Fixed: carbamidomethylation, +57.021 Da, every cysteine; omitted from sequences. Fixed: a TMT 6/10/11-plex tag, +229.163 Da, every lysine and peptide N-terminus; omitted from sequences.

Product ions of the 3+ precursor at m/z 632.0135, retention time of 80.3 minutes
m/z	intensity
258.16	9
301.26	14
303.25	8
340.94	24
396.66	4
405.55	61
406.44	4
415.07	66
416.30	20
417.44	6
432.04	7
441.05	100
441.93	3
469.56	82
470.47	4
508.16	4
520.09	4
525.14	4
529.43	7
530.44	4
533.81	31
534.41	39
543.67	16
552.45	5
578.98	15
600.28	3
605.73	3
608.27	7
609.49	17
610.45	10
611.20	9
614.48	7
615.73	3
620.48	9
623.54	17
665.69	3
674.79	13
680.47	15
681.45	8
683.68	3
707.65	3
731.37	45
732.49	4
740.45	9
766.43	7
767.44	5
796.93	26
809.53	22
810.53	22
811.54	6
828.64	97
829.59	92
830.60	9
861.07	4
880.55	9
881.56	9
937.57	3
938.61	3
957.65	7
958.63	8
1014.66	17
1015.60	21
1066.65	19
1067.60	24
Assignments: 303.25 -> y2 +QR; 416.30 -> y3 +L; 529.43 -> y4 +L; 828.64 -> y7 +PTT; 415.07 -> y7(2+); 957.65 -> y8 +E; 1014.66 -> y9 +G; 543.67 -> y10(2+) +A; 301.26 -> b1 +A; 552.45 -> b4 +PPG; 609.49 -> b5 +G; 680.47 -> b6 +A; 340.94 -> b6(2+); 809.53 -> b7 +E; 405.55 -> b7(2+); 880.55 -> b8 +A; 441.05 -> b8(2+); 937.57 -> b9 +G; 469.56 -> b9(2+); 1066.65 -> b10 +E; 533.81 -> b10(2+); 683.68 -> b13(2+) +PTT; 731.37 -> y6 or b14-H2O(2+); 417.44 -> y3 isotope; 681.45 -> b6 isotope
Call: APPGGAEAGEPTTLLQR
Chance of being right: 0.99
Other contenders: none close
Mods: only the fixed ones; Calculated monoisotopic mass: 1893.0159 Da; Precursor error: +1.5 ppm; Matched intensity: 62%; Backbone bonds with an ion: 11 of 16; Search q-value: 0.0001; From protein: DNA-binding protein RFX5 (RFX5, P48382); Measured neutral mass: 1893.019 Da; Residues whose order the peaks leave open: P2-G4, P11-T13, Q16-R17

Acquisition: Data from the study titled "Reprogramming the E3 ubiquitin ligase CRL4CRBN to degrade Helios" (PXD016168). The specimen is from Homo sapiens. Experimental condition: run type: fraction series; strain: Jurkat; material: cells; health: T-cell acute lymphoblastic leukemia cell line; time: 4 hours; tmt channels: vehicle (DMSO) x3, ALV1 1 µM, ALV2 1 µM; fraction: 19. Proteins were proteolysed with trypsin. MS instrument: Orbitrap Fusion Lumos | fragmentation: CID. Fragment tolerance: 0.5 m/z.